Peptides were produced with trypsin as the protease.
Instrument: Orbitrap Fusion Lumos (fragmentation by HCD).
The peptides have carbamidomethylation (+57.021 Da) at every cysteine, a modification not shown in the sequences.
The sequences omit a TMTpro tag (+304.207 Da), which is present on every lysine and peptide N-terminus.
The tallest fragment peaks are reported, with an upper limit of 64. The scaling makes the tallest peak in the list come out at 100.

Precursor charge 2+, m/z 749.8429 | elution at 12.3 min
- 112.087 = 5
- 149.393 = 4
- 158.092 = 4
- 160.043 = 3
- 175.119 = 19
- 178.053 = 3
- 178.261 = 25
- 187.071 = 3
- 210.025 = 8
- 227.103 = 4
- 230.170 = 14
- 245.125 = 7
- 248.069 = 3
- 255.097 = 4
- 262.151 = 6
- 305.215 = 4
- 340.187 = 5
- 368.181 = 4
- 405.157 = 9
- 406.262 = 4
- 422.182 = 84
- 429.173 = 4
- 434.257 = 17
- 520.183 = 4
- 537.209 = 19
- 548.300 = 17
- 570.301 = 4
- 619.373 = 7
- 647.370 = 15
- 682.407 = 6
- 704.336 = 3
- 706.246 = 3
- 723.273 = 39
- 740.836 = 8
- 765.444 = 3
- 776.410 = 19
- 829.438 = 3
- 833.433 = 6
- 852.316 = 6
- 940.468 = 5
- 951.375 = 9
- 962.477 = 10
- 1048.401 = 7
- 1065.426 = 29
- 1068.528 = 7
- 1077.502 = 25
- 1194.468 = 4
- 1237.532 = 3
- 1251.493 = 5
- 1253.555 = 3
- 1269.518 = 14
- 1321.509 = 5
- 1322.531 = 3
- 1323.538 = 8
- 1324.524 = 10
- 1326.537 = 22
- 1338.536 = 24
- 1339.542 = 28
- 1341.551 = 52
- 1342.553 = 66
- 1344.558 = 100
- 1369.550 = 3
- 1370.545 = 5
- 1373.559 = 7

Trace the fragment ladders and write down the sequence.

Precursor at m/z 749.8429 and 2+, hence neutral mass 1497.671 Da.

The y series is read from the C-terminus and starts from water plus a proton (19.018):
y1 175.119: +156.101 = R
y2 262.151: +87.032 = S
y3 422.182: +160.031 = C(+57.02)
y4 537.209: +115.027 = D
y? 723.273: +186.064 = a gap consistent with W, or A + D, or E + G
y? 852.316: +129.043 = E
y? 951.375: +99.059 = V
y? 1065.426: +114.051 = N
How far from the last y ion to MH+? 433.25 = E with the terminal +304.21

b series read N-terminus first; origin at a proton (1.007):
b1 434.257: +433.250 = E with the terminal +304.21
b2 548.300: +114.043 = N
b3 647.370: +99.070 = V
b4 776.410: +129.040 = E
b5 833.433: +57.023 = G
b6 962.477: +129.044 = E
b7 1077.502: +115.025 = D
b8 1237.532: +160.030 = C(+57.02)
MH+ less water exceeds the last b ion by 243.14, corresponding to a gap consistent with R + S

For the matched peptide, ENVEGEDCSR, the calculated mass is 1497.669 Da.

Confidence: 99%
Fragment matches: R-NH3 immonium 112.087, y(1)-NH3 158.092, y(1) 175.119, int(EG) 187.071, y(2)-NH3 245.125, int(CS) 248.069, y(2) 262.151, cleaved tag 305.215, y(3)-NH3 405.157, a(1) 406.262, y(3) 422.182, b(1) 434.257, y(4)-NH3 520.183, y(4) 537.209, b(2) 548.300, a(3) 619.373, b(3) 647.370, y(6)-NH3 706.246, y(6) 723.273, precursor-H2O++ 740.836, b(4) 776.410, b(5) 833.433, y(7) 852.316, y(8) 951.375, b(6) 962.477, y(9)-NH3 1048.401, y(9) 1065.426, b(7) 1077.502, b(8) 1237.532